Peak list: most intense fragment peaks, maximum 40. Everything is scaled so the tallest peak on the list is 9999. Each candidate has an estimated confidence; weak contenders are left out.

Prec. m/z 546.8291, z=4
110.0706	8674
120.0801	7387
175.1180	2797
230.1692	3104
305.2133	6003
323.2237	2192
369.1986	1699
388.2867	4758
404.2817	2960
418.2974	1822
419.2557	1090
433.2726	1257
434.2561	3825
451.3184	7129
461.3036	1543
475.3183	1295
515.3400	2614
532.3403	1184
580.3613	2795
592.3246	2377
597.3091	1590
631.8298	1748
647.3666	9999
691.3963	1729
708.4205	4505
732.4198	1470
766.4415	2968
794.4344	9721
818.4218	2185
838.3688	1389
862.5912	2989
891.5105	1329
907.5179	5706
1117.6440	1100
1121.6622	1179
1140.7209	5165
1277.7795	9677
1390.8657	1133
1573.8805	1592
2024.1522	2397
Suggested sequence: [TMTpro]-VENFIHK[TMTpro]QEK[TMTpro]
Probability: 0.99
Modifications: a TMTpro tag on the N-terminus, a TMTpro tag on K7 and a TMTpro tag on K10; Elemental formula: C81[13C]21H165N19[15N]6O26; Monoisotopic mass: 2183.2884 Da; Precursor mass error: -0.5 ppm; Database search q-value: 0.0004; Measured neutral mass: 2183.287 Da
Identified fragments: 110.0706: immonium H; 120.0801: immonium F; 305.2133: intact tag; 404.2817: b1; 451.3184: y1; 580.3613: y2; 647.3666: b3; 691.3963: y3-NH3; 708.4205: y3; 766.4415: a4; 794.4344: b4; 907.5179: b5; 1140.7209: y4; 1277.7795: y5; 1390.8657: y6

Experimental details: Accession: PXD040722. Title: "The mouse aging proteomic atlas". Derived from Mus musculus. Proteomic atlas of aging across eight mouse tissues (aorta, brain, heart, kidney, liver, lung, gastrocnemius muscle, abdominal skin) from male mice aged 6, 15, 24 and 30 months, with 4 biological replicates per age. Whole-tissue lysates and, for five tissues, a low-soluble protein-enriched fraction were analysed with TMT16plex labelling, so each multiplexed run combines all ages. Experimental condition: strain: C57BL/6J; genotype: wild type; mixed in run: ages 6, 15, 24 and 30 months. enzyme=trypsin. Instrument | Orbitrap Fusion Lumos.